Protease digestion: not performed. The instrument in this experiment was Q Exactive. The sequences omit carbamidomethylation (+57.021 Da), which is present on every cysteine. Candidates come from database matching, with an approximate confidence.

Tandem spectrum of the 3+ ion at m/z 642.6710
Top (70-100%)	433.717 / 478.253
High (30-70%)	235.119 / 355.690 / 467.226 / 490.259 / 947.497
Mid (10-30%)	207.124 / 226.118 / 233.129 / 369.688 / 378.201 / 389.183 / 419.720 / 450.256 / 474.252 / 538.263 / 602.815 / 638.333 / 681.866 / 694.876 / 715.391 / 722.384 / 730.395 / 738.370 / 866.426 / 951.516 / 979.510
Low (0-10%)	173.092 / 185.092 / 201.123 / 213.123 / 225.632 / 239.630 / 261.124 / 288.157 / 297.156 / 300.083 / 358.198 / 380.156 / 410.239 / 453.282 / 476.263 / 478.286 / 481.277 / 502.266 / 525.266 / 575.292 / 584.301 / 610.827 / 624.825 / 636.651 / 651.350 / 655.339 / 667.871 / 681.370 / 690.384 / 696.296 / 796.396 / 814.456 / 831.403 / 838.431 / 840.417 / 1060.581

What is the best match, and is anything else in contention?
RSPHPYQLPQALAPHVD (99%)

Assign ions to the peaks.
int. SP at 185.092, int. PH-CO at 207.124, int. PQ at 226.118, int. PY-CO at 233.129, int. PH at 235.119, b4++ at 239.630, int. PY at 261.124, b5++ at 288.157, int. PQA at 297.156, b6++ at 369.688, int. PYQ at 389.183, int. LPQA at 410.239, b7++ at 433.717, a4+ at 450.256, y4+ at 467.226, y9++ at 474.252, b4+ at 478.253, int. PQALA at 481.277, b8++ at 490.259, int. PYQL at 502.266, y5+ at 538.263, b10++ at 602.815, b11++ at 638.333, y6+ at 651.350, b12++ at 694.876, y7+ at 722.384, b13++ at 730.395, b6+ at 738.370, a7+ at 838.431, b7+ at 866.426, y9+ at 947.497, a8+ at 951.516, b8+ at 979.510, y10+ at 1060.581